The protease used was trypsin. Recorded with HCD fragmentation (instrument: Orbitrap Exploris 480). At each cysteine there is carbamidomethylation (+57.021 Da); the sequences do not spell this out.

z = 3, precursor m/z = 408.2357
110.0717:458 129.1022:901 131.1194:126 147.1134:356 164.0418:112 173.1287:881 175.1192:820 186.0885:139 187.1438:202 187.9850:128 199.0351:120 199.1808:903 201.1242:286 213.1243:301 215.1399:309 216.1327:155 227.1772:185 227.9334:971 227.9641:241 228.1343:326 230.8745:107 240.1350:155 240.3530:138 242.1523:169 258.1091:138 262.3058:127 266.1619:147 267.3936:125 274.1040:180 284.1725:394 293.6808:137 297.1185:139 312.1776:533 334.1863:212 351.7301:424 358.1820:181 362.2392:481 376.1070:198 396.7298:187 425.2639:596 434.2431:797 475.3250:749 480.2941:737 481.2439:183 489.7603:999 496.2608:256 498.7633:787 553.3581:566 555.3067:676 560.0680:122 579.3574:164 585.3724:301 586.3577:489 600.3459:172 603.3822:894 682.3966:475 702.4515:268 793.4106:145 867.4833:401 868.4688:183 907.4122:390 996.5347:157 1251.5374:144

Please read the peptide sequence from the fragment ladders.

With m/z 408.2357 and charge 3+, the precursor has a neutral mass of 1221.685 Da.

y fragments, read from the C-terminus, starting with one water and one proton (19.018):
y1 175.1192: +156.1014 = R
y2 312.1776: +137.0584 = H
y3 425.2639: +113.0863 = L/I
y4 553.3581: +128.0942 = K
y5 682.3966: +129.0385 = E
y7 867.4833: +185.0867 = a gap that could be A + N, or G + Q
y8 996.5347: +129.0514 = E
Last y ion to MH+: 226.16 = a gap consistent with L/I + L/I

So far the sequence reads <gap 226.16>E<gap 185.0867>EKLHR, with masses in place of the unread parts. Leu and Ile weigh the same, so both are written L.

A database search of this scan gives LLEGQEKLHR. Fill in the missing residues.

LL weighs 226.168, for the gap of 226.16.
GQ weighs 185.080, for the gap of 185.0867.
Peptide mass: 1221.683 Da (calculated).

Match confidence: 0.99
Labelled peaks: y(1) (175.1192), y(2) (312.1776), y(3) (425.2639), y(4) (553.3581), y(5) (682.3966), y(7) (867.4833), y(7)^2 (434.2431), y(8) (996.5347), y(8)^2 (498.7633), y(9)^2 (555.3067), b(2) (227.1772), y(6)-18^2 (396.7298), y(8)-18^2 (489.7603), a(2) (199.1808), imm(H) (110.0717)